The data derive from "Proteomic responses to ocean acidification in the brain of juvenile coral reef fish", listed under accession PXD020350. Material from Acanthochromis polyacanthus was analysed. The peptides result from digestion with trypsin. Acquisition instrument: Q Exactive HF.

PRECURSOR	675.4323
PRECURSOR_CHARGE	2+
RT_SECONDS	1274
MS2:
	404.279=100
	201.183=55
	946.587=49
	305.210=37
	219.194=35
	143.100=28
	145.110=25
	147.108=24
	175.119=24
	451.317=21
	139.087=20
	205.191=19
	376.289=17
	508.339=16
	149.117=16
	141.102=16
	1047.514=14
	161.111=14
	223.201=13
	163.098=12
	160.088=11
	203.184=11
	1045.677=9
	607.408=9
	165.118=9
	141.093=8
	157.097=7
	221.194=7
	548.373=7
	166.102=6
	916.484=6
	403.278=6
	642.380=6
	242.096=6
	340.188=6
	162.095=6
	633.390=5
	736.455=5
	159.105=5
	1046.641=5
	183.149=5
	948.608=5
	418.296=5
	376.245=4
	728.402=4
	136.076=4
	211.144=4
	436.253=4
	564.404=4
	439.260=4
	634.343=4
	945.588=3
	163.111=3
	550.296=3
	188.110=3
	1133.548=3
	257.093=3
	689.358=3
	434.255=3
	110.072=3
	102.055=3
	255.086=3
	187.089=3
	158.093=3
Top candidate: (+304.21)-VPLEVGK(+304.21)
Assignment confidence: 98%
PTMs: an iTRAQ 8-plex tag on the N-terminus and an iTRAQ 8-plex tag on K7
Elemental formula: C48[13C]14H108N14[15N]2O16
Mass error: -2.9 ppm
Matched intensity: 34%
Bonds covered: 5 of 6
Protein: Endothelial differentiation-related factor 1 (A0A3Q1FFA6)
Residues: 73-79
Residues the ladder does not order: P2-L3
Peak identities: 102.06 imm. E, 305.21 cleaved tag, 340.19 internal PLE, 376.29 a_1, 404.28 b_1, 451.32 y_1, 508.34 y_2, 607.41 y_3, 736.46 y_4, 946.59 y_6